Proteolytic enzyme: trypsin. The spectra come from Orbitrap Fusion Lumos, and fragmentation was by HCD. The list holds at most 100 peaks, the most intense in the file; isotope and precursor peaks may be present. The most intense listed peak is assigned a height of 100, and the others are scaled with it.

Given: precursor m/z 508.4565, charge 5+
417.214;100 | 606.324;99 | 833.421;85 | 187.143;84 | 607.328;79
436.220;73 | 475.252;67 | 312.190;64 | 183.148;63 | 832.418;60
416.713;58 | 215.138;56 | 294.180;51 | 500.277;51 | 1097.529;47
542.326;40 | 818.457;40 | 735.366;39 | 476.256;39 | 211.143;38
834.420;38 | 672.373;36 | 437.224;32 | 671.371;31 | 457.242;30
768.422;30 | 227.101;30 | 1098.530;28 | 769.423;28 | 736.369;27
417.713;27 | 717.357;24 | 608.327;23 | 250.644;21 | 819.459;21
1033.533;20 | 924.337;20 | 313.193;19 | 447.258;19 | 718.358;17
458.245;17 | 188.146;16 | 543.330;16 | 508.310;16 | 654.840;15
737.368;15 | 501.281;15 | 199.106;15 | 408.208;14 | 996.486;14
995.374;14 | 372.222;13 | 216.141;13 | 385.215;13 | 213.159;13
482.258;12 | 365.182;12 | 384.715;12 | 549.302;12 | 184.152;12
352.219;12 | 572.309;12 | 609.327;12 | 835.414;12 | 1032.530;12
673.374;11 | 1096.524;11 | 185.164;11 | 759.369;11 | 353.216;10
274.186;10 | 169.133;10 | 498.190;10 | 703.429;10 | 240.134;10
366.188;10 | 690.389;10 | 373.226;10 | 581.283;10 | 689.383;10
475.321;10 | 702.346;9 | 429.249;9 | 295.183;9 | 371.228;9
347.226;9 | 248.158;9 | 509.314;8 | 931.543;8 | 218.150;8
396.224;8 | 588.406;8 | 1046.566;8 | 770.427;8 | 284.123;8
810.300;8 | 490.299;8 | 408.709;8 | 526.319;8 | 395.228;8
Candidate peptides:
* VLESAIANAEHNDGADIDDLKVTK, probability 90%
Modified residues: none | Precursor mass error: -5.8 ppm | Intensity explained: 11% | Stretches of unproven order: V1-L2, E3-A5, I6-H11, N12-A15, T23-K24
Assignments:
  500.277 b5
  818.457 y7
  819.459 y7 M+1
  501.281 b5 M+1
  213.159 b2
  482.258 b5-H2O
  352.219 y6²⁺
  1096.524 b21²⁺
  185.164 a2
  703.429 y6
  475.321 y4
  702.346 y13²⁺
  347.226 y3
  248.158 y2
  931.543 y8
  588.406 y5
  1046.566 y9